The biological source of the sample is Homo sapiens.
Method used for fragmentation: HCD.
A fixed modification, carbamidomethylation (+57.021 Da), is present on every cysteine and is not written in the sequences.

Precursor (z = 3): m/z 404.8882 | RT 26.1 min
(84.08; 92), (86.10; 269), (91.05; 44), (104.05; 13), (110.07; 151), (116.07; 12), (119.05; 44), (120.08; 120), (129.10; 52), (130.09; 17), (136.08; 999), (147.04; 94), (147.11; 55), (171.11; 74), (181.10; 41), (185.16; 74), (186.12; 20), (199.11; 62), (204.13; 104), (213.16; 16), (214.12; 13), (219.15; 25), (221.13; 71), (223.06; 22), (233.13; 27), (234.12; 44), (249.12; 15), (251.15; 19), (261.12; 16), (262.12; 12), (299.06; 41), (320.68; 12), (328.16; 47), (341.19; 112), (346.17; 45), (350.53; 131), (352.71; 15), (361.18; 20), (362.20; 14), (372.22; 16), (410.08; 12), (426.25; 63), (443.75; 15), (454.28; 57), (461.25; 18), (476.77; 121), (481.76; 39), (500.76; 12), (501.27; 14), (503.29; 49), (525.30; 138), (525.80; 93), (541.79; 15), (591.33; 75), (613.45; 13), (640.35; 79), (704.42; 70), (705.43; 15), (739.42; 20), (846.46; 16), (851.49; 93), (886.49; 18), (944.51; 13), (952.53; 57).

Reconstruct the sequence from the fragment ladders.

For the precursor at m/z 404.8882 in charge state 3+, the neutral mass is 1211.643 Da.

Beginning at water plus a proton (19.018), read the y ions from the C-terminus:
y1 147.11: +128.09 = K
y2 204.13: +57.02 = G
y3 341.19: +137.06 = H
y4 454.28: +113.09 = L/I
y5 591.33: +137.05 = H
y6 704.42: +113.09 = L/I
y7 851.49: +147.07 = F
y8 952.53: +101.04 = T
MH+ - last y ion: 260.12 = a gap, perhaps L/I + M(+15.99), or P + Y

Sequence with mass gaps: {260.12}TFLHLHGK. L = Leu or Ile.

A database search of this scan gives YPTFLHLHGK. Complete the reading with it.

- YP: calculated 260.116, observed 260.12
Total: 1211.645 Da calculated, 1211.643 Da from the precursor.

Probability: 0.99
Fragment ions:
y1	147.11
y2	204.13
y3	341.19
y4	454.28
y5	591.33
y6	704.42
y6 2+	352.71
y7	851.49
y7 2+	426.25
y8	952.53
y8 2+	476.77
y9 2+	525.30
y9 3+	350.53
b2	261.12
y1-H2O	129.10
y1-NH3	130.09
y2-H2O	186.12
a2	233.13
int(PT-CO)	171.11
int(PT-H2O)	181.10
int(PT)	199.11
int(TF-CO)	221.13
int(TF)	249.12
int(LH)	251.15
int(PTF-H2O)	328.16
int(PTF)	346.17
Imm-K-NH3	84.08
Imm-L/I	86.10
Imm-H	110.07
Imm-F	120.08
Imm-Y	136.08